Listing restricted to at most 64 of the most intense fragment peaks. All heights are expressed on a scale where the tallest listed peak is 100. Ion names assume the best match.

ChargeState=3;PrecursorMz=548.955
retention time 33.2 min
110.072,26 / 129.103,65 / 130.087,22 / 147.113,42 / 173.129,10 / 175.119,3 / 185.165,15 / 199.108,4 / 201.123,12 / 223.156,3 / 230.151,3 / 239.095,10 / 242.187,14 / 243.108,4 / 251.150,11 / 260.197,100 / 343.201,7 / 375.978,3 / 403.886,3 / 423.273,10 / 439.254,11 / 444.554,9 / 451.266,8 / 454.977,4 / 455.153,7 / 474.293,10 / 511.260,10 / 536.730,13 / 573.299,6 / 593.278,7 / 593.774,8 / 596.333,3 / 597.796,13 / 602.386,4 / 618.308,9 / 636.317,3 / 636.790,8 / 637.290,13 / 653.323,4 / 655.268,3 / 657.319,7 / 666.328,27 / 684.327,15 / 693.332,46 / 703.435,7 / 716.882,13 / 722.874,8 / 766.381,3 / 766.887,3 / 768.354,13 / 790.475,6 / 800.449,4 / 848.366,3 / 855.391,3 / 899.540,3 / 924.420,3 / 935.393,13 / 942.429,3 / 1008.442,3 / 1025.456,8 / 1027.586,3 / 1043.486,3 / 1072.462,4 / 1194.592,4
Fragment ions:
260.197  y2
129.103  y1-H2O
693.332  b13^2
147.113  y1
666.328  y12^2
110.072  immonium H
130.087  y1-NH3
684.327  b13-H2O^2
242.187  y2-H2O
597.796  y11^2
768.354  b7
201.123  b2
439.254  y8^2
251.150  int LH
173.129  a2
474.293  y4
511.260  y14^3
423.273  a4
444.554  y12^3
451.266  b4
722.874  y13^2
1025.456  b10-H2O
455.153  int HSDD
657.319  y12-H2O^2
703.435  y6
790.475  y7
602.386  y5
653.323  b6
1194.592  y11
942.429  b9
766.887  y14^2 isotope
223.156  int LH-CO
230.151  int TK
766.381  y14^2
855.391  b8
924.420  b9-H2O
Assignment: LSLHSDDSSTKVDIK [99%]
Formula: C69H117N19O27 | Bond coverage: 12 of 14 | Protein match: Cerebral cavernous malformations 2 protein (CCM2, Q9BSQ5) | Neutral mass: 1643.843 Da

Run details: Species sampled: Homo sapiens. Fragmentation mode: HCD.